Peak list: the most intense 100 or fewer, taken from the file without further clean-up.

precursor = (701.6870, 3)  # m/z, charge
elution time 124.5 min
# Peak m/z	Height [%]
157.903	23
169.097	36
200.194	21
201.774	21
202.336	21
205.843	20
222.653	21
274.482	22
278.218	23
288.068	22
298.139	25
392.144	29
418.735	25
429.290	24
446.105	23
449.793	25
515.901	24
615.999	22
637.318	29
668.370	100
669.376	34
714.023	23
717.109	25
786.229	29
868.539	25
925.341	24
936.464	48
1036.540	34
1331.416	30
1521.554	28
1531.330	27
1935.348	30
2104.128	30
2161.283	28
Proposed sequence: VSRDPLPAEAMGEIFEDVK - probable, 90%
PTMs: none; Chemical formula: C92H147N23O31S; Precursor mass error: +1.8 ppm; Matched intensity: 37%; Bond coverage: 5 of 18; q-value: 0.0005; Residues the ladder does not order: V1-L6, P7-A8, E9-A10, G12-I14, F15-K19
Explained peaks:
668.37  b6
936.46  y8
169.10  b2-H2O
669.38  b6 isotope
1036.54  b10
637.32  y5
392.14  internal-FED
298.14  internal-PAE
418.74  b8++

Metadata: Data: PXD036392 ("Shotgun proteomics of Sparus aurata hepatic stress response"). Species sampled: Sparus aurata. The sample: material: liver; trial: net handling; time: 45 days. Peptides were generated by digestion with trypsin. Which instrument? Q Exactive.